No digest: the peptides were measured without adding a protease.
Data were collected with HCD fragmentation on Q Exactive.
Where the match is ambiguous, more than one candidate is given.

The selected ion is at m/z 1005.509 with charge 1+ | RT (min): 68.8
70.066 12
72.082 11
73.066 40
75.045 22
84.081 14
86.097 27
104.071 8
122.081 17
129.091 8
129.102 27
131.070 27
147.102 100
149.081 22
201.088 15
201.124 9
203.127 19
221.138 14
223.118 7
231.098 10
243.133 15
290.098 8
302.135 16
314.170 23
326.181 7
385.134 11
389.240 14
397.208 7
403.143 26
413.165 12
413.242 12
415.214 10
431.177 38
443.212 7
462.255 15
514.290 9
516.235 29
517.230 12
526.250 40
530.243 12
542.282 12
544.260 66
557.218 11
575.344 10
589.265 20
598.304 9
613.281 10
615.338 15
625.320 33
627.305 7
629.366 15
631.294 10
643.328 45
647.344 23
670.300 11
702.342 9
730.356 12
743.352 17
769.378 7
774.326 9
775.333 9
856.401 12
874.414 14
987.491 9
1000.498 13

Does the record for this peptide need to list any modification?
Nope.

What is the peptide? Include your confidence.
TEAELVSGSL (99%)

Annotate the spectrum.
72.082 imm. V, 86.097 imm. L/I, 201.124 y2-H2O, 231.098 b2, 302.135 b3, 314.170 internal AEL, 413.242 internal AELV, 431.177 b4, 443.212 internal EAEL, 462.255 y5, 526.250 b5-H2O, 544.260 b5, 575.344 y6, 615.338 a6, 625.320 b6-H2O, 643.328 b6, 730.356 b7, 769.378 b8-H2O, 856.401 b9-H2O, 874.414 b9, 987.491 prec-H2O

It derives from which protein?
F-BAR and double SH3 domains protein 2 (FCHSD2, O94868), residues 554 to 563.

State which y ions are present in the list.
y5 and y6.

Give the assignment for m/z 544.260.
Ion: b5. m/z: 544.260. Corresponds to the first 5 residues (TEAEL), charge 1+.

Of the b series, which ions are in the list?
b2, b3, b4, b5, b6, b7 and b9.